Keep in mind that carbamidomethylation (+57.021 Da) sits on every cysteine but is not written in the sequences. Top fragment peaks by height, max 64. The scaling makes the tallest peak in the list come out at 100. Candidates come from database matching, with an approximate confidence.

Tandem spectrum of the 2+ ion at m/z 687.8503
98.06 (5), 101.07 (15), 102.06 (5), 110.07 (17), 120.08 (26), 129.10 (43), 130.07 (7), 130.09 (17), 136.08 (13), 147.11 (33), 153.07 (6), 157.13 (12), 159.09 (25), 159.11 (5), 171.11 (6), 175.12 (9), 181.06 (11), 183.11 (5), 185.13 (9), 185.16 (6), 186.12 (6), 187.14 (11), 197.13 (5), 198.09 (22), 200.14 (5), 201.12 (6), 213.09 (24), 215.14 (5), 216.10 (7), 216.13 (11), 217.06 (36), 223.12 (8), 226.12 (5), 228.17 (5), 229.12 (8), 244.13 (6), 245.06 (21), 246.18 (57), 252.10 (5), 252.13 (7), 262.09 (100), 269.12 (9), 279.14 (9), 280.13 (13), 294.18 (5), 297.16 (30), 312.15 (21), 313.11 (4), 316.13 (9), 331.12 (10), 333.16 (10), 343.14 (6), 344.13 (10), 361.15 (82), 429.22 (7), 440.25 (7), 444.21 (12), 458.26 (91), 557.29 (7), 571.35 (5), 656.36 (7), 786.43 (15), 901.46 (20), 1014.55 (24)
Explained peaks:
y1-18: 129.10
y1-17: 130.09
y1: 147.11
b2-64: 198.09
internal ID-28: 201.12
internal PD: 213.09
internal TN: 216.10
y2-18: 228.17
internal ID: 229.12
b2-17: 245.06
y2: 246.18
b2: 262.09
b3-64: 297.16
internal PDV: 312.15
internal DTN-18: 313.11
internal DTN: 331.12
a3: 333.16
b3-18: 343.14
b3-17: 344.13
b3: 361.15
y4-18: 440.25
internal IDTN: 444.21
y4: 458.26
y5: 571.35
y7: 786.43
y8: 901.46
y9: 1014.55
Sequences that fit: {"M(+15.99)NVIDTNIPDVK": "99%"}
Elemental formula: C58H99N15O21S; Calculated mass: 1373.6861 Da; Precursor mass error: -0.0 ppm; Backbone bonds with an ion: 8 of 11; Taxon: Aliivibrio salmonicida; Precursor neutral mass: 1373.686 Da; Order not fixed by the main ion series: M1-N2, T6-N7, P9-D10

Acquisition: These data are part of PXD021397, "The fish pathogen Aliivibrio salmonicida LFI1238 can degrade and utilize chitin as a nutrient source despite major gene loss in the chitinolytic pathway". The sample material stems from Aliivibrio salmonicida LFI1238. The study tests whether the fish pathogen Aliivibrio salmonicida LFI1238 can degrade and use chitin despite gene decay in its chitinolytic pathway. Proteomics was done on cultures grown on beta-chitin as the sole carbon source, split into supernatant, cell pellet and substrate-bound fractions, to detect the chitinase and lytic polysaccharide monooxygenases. Sample conditions: strain: LFI1238; medium: minimal medium with 1% beta-chitin as sole carbon source; time: mid-exponential phase. Peptides were generated by digestion with trypsin. Fragmentation: HCD; instrument: Q Exactive.